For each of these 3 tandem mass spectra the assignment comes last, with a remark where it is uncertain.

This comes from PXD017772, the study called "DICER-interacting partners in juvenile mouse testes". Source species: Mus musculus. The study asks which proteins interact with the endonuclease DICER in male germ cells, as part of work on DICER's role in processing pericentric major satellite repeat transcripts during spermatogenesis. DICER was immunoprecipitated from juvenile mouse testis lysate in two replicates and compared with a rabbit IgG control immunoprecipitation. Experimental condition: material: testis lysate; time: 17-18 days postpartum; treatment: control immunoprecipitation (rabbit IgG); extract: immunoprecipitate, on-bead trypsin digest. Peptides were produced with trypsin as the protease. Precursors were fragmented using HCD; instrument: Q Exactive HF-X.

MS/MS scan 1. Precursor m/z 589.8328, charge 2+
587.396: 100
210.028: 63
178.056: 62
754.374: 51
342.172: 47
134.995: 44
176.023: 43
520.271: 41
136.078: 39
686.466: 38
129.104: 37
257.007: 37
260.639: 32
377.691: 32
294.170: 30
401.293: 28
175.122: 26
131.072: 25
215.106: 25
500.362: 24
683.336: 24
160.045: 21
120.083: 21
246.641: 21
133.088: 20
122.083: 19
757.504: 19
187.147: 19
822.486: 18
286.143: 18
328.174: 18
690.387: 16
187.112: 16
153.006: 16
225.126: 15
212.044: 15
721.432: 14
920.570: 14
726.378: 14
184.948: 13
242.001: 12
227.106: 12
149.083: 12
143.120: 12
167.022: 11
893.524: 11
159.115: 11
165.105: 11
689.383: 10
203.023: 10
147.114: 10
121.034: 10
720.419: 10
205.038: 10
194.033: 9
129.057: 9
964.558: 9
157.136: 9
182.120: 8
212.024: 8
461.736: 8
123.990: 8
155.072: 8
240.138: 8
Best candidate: VDAATAEKVFK
Assignment confidence: tentative, 45%
Fragment ions:
- 147.114: y1
- 721.432: y6
- 822.486: y7
- 893.524: y8
- 964.558: y9
- 215.106: b2
- 286.143: b3
- 129.104: y1-H2O
- 187.112: a2
- 120.083: imm F

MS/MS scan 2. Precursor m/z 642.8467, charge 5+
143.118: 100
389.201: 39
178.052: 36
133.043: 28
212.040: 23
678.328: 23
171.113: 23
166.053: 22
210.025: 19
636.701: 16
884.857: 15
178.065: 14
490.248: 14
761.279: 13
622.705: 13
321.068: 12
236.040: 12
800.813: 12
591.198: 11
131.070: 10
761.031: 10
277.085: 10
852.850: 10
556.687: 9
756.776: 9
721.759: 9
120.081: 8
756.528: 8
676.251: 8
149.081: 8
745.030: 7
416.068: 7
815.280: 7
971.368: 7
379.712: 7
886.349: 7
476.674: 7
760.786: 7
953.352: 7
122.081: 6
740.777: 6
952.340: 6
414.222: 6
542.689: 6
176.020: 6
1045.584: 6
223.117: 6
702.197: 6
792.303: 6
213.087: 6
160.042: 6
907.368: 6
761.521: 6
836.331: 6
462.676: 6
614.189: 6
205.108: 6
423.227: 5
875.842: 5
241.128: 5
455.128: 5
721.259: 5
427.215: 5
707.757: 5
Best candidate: AVC[Carbamidomethyl]C[Carbamidomethyl]EDHIHC[Carbamidomethyl]C[Carbamidomethyl]PAGFQC[Carbamidomethyl]HTEKGTC[Carbamidomethyl]EM[Oxidation]
Assignment confidence: good, 90%
Mods: carbamidomethylation on C3, carbamidomethylation on C4, carbamidomethylation on C10, carbamidomethylation on C11, carbamidomethylation on C17, carbamidomethylation on C24 and oxidation on M26
Monoisotopic mass: 3209.2010 Da
Protein match: Progranulin (Grn, P28798)
Position in protein: 310-335
Fragment ions:
- 166.053: y1
- 455.128: y3
- 800.813: y13 2+
- 836.331: y14 2+
- 884.857: y15 2+
- 171.113: b2
- 721.759: b11 2+
- 277.085: y2-H2O
- 792.303: y13-NH3 2+
- 761.279: b12-H2O 2+
- 143.118: a2
- 120.081: imm F
- 133.043: imm C(cam)

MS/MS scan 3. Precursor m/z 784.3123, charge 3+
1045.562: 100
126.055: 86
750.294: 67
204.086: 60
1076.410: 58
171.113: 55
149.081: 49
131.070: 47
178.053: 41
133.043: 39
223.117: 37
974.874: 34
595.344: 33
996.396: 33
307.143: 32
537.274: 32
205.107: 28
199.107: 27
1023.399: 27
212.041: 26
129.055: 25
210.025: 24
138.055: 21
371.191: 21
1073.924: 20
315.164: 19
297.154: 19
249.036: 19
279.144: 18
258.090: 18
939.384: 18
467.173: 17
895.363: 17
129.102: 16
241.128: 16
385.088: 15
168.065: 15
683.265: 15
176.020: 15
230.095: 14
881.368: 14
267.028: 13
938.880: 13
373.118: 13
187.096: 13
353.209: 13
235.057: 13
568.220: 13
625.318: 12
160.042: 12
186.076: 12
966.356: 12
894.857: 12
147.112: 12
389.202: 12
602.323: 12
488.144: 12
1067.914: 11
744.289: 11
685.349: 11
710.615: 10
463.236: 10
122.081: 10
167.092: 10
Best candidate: SDTPC[Carbamidomethyl]DDFTRC[Carbamidomethyl]PTNNTC[Carbamidomethyl]C[Carbamidomethyl]K as its M+2 isotope
Assignment confidence: good, 90%
Mods: carbamidomethylation on C5, carbamidomethylation on C11, carbamidomethylation on C17 and carbamidomethylation on C18
Monoisotopic mass: 2347.8926 Da
Protein match: Progranulin (Grn, P28798)
Position in protein: 360-378
Fragment ions:
- 147.112: y1
- 307.143: y2
- 467.173: y3
- 568.220: y4
- 894.857: y14 2+
- 974.874: y15 2+
- 1023.399: y16 2+
- 1073.924: y17 2+
- 129.102: y1-H2O
- 966.356: y15-NH3 2+
- 133.043: imm C(cam)
- 895.363: y14 2+ 13C